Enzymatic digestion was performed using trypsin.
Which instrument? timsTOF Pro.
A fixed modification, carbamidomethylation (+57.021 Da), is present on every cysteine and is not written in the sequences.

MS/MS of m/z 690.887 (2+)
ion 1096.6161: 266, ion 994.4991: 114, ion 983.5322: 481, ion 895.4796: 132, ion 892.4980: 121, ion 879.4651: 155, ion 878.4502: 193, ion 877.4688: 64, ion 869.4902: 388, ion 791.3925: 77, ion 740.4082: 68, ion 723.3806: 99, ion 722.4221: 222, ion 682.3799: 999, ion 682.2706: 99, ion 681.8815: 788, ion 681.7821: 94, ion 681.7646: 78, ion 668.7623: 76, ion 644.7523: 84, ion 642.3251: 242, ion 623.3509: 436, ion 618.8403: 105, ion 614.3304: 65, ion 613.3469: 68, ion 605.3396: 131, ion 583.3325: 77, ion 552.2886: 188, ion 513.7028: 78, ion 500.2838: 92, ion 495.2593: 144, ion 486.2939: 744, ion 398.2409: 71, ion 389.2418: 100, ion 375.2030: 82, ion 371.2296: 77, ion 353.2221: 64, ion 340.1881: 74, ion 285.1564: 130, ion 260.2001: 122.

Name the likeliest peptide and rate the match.
- QGVLNFVHPELK (confidence 99%)

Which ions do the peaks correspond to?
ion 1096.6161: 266 y9, ion 994.4991: 114 ?, ion 983.5322: 481 y8, ion 895.4796: 132 b8, ion 892.4980: 121 ?, ion 879.4651: 155 ?, ion 878.4502: 193 b8-NH3, ion 877.4688: 64 b8-H2O, ion 869.4902: 388 y7, ion 791.3925: 77 ?, ion 740.4082: 68 b7-H2O, ion 723.3806: 99 ?, ion 722.4221: 222 y6, ion 682.3799: 999 parent-NH3²⁺, ion 682.2706: 99 ?, ion 681.8815: 788 parent-H2O²⁺, ion 681.7821: 94 ?, ion 681.7646: 78 ?, ion 668.7623: 76 ?, ion 644.7523: 84 ?, ion 642.3251: 242 b6-NH3, ion 623.3509: 436 y5, ion 618.8403: 105 ?, ion 614.3304: 65 ?, ion 613.3469: 68 ?, ion 605.3396: 131 y5-H2O, ion 583.3325: 77 ?, ion 552.2886: 188 b10-H2O²⁺, ion 513.7028: 78 ?, ion 500.2838: 92 ?, ion 495.2593: 144 b5-NH3, ion 486.2939: 744 y4, ion 398.2409: 71 b4, ion 389.2418: 100 y3, ion 375.2030: 82 internal LNF, ion 371.2296: 77 y3-H2O, ion 353.2221: 64 ?, ion 340.1881: 74 internal PEL, ion 285.1564: 130 b3, ion 260.2001: 122 y2.

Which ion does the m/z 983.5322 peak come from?
Peak m/z 983.5322 -> y8: the last 8 residues (NFVHPELK), charge 1+.